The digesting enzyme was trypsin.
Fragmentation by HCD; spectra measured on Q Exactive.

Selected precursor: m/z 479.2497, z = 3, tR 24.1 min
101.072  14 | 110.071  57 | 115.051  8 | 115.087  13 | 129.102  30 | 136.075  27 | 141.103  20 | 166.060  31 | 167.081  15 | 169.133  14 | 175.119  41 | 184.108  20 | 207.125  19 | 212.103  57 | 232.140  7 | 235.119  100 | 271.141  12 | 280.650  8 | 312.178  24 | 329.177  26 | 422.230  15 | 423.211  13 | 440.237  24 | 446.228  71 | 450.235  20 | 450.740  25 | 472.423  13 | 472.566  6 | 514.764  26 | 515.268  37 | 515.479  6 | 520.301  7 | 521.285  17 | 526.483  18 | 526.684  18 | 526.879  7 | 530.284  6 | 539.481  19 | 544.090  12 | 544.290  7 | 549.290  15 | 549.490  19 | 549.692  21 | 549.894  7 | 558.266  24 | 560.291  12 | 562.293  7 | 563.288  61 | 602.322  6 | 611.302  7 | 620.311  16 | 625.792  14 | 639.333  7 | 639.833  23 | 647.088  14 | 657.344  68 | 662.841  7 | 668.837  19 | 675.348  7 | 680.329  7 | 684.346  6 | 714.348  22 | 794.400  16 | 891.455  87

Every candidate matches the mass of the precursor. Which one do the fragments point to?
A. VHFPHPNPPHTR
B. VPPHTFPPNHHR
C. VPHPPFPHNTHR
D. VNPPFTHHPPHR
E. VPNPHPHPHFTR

VPNPHPHPHFTR, option E. Matched b and y ions stand at 2 for A, 5 for B, 5 for C, 5 for D and 12 for E.

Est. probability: 0.99
Fragment ions: [(891.46, "y7"), (446.23, "y7²⁺"), (657.34, "y5"), (563.29, "y9²⁺"), (110.07, "Imm-H"), (175.12, "y1"), (514.76, "y8²⁺"), (329.18, "y5²⁺"), (668.84, "y11²⁺"), (794.40, "y6"), (620.31, "y10²⁺"), (169.13, "a2"), (560.29, "y4"), (280.65, "y4²⁺"), (611.30, "y10-H2O²⁺"), (680.33, "int PNPHPH"), (639.33, "y5-H2O")]